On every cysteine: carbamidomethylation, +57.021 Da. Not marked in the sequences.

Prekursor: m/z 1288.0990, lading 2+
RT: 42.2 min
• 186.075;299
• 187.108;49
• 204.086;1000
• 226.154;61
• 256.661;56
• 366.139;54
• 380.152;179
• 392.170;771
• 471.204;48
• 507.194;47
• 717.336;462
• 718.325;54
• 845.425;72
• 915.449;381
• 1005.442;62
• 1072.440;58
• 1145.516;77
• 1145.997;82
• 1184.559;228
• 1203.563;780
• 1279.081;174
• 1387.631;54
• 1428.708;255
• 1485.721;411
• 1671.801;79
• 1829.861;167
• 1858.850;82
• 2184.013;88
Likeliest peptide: SVVCQGDGTWGPKPTCKPLDCGR
Conf.: 0.99
Formula: C107H171N33O35S3 | Calculated mass: 2574.1777 Da | Explained intensity: 66% | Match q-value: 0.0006 | Observed mass: 2574.183 Da | Cleavage: one end was not made by the enzyme
Fragment ions: 1203.56 is y(10) | 392.17 is y(3) | 717.34 is y(6) | 1485.72 is y(13) | 915.45 is y(16)(2+) | 1428.71 is y(12) | 1279.08 is precursor-H2O(2+) | 1829.86 is y(16) | 2184.01 is b(20) | 1858.85 is b(17) | 1671.80 is y(14) | 1145.52 is y(20)(2+) | 845.43 is y(7) | 1005.44 is y(8) | 226.15 is PK internal | 1072.44 is b(10)-H2O | 187.11 is b(2) | 507.19 is y(4)

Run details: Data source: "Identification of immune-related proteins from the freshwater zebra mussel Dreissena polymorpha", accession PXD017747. This sample is of Dreissena polymorpha origin. Enzymatic digestion was performed using trypsin. Acquisition was done on Q Exactive HF.